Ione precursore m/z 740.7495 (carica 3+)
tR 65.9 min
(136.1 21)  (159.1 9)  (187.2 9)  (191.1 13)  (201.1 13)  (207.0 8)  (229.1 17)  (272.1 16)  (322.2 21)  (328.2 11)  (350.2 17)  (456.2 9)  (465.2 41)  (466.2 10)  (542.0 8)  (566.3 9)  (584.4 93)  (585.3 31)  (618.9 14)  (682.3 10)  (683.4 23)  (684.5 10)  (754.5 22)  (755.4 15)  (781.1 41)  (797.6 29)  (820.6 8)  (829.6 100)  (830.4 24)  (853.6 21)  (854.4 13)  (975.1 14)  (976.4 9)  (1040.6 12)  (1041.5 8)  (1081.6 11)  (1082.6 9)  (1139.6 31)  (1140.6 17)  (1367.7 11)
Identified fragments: 584.4 [y6], 683.4 [y7], 754.5 [y8], 853.6 [y9], 1081.6 [y11], 975.1 [y19²⁺], 159.1 [b2], 272.1 [b3], 456.2 [b9²⁺], 1040.6 [b10], 1139.6 [b11], 618.9 [b12²⁺], 1367.7 [b13], 566.3 [y6-H2O], 854.4 [y9+i], 1041.5 [b10+i], 1082.6 [y11+i], 1140.6 [b11+i]
Likeliest peptide: SAILEATPKEVPMVAVPPVGSK
Certainty: 0.99
Runners-up: none in contention
Molecular formula: C100H170N24O30S
Theoretical neutral mass: 2219.2235 Da
Intensity explained: 42%
Backbone bonds with an ion: 10 of 21
Organism: Mus musculus
Measured neutral mass: 2219.227 Da
Residues the ladder does not order: S1-A2, L4-K9, P17-K22

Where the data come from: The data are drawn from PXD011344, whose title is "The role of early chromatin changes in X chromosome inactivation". Taxon: Mus musculus. Recorded for this sample: strain: TX1072 female embryonic stem cell line or derived clone; material: embryonic stem cell nuclear extract; extract: anti-FLAG immunoprecipitation, on-bead digest. Proteins were proteolysed with trypsin. The measurements used Orbitrap Fusion as the mass spectrometer and HCD for fragmentation. Fragment tolerance: 0.5 m/z.